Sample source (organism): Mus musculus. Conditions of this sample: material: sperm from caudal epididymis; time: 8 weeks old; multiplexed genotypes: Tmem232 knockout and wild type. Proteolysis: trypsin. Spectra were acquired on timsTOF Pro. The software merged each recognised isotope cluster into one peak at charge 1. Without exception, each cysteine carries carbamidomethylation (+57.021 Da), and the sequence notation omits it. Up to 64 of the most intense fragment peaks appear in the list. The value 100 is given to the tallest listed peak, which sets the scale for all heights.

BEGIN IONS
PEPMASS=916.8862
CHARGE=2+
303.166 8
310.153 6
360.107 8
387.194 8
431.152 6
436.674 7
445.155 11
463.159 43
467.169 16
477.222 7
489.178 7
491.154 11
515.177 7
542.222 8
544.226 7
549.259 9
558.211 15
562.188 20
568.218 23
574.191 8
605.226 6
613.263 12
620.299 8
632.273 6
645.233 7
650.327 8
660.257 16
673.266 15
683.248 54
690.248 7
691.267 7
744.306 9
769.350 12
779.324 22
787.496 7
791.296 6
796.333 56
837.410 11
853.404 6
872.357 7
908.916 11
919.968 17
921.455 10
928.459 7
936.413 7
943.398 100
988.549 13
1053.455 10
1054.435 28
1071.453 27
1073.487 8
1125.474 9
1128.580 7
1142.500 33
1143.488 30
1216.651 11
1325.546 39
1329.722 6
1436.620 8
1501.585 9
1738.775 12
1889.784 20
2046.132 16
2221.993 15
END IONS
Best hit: TVMD[Dehydrated]DFAQFLDTCCK
Match probability: 0.40
Other candidates: TVMDD[Dehydrated]FAQFLDTCCK (0.40); T[Dehydrated]VMDDFAQFLDTCCK (0.10)
From protein: Albumin (Alb, P07724); Protein positions: 570-584; Taxon: Mus musculus
Annotation for the leading candidate:
  431.152 internal D[Dehydrated]DFA
  467.169 y3
  491.154 internal MD[Dehydrated]DF
  568.218 y4
  673.266 b6-18
  683.248 y5
  691.267 b6
  744.306 b7-18
  796.333 y6
  872.357 b8-18
  943.398 y7
  1053.455 y8-18
  1054.435 y8-17
  1071.453 y8
  1125.474 y9-17
  1142.500 y9
  1501.585 y12